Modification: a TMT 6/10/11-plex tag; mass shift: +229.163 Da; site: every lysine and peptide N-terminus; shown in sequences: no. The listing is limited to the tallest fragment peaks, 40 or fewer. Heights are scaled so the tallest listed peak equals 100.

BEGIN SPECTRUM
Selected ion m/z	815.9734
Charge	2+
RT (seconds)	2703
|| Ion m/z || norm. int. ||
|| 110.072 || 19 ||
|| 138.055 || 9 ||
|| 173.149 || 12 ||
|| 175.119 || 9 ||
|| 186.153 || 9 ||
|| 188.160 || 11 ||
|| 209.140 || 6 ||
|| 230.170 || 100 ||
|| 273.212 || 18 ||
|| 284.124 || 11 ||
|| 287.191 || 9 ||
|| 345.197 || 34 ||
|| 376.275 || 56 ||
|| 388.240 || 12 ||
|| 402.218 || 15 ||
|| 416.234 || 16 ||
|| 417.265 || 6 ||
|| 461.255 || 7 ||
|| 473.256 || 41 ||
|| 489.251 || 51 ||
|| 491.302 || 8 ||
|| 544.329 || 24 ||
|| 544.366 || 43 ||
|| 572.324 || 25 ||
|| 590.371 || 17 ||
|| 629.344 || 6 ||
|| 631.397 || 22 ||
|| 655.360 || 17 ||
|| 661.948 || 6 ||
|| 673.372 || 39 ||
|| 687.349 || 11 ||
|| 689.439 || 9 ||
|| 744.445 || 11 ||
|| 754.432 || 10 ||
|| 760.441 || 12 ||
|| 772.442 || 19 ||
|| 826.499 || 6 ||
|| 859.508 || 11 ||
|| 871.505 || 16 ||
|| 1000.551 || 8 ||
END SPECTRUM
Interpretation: DAGVTVVESPAK
Certainty: firm, 99%
Also possible: none close
Molecular formula: C66[13C]8H125N15[15N]2O23; Calculated mass: 1629.9343 Da; Precursor error: -1.3 ppm; Cleavages seen: 10 of 11; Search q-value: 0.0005; From protein: Succinate--CoA ligase [ADP-forming] subunit alpha, mitochondrial (KIW84_013383, A0A9D5BK66); Residues: 299-310; Protein's organism: Pisum sativum; Measured neutral mass: 1629.932 Da; Order not fixed by the main ion series: P10-A11
Assigned peaks: 376.28 -> y1 +K, 544.37 -> y3 +PA, 631.40 -> y4 +S, 760.44 -> y5 +E, 859.51 -> y6 +V, 345.20 -> b1 +D, 416.23 -> b2 +A, 473.26 -> b3 +G, 572.32 -> b4 +V, 673.37 -> b5 +T, 772.44 -> b6 +V, 871.51 -> b7 +V, 1000.55 -> b8 +E, 655.36 -> b5-H2O, 754.43 -> b6-H2O, 388.24 -> a2, 544.33 -> a4, 744.45 -> a6, 230.17 -> whole tag

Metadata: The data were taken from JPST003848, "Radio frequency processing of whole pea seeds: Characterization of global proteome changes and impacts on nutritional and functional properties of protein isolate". The origin of the sample is Lathyrus oleraceus subsp. oleraceus. The protease here was trypsin. Setup: Q Exactive, HCD.